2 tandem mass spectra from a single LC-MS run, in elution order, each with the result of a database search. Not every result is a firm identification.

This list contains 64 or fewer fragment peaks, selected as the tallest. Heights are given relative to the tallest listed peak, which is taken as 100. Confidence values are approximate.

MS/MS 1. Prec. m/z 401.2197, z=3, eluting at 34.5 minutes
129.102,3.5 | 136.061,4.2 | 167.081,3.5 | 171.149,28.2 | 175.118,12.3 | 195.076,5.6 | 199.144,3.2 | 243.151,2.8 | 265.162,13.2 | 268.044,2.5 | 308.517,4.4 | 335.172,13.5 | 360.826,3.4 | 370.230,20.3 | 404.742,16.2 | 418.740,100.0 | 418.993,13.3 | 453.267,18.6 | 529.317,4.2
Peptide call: not identified

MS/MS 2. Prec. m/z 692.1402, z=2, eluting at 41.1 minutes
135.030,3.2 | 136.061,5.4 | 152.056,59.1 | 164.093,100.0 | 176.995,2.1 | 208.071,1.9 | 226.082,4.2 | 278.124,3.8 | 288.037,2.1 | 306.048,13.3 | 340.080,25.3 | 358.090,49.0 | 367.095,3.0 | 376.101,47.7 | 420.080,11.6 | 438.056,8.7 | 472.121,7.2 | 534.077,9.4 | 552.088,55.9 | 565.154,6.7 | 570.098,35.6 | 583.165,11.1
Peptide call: no peptide assigned

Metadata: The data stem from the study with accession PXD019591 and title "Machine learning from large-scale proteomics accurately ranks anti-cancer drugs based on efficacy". Source species: Homo sapiens. Recorded for this sample: material: cancer cell line. Proteolysis was carried out with trypsin. Acquired on Q Exactive Plus.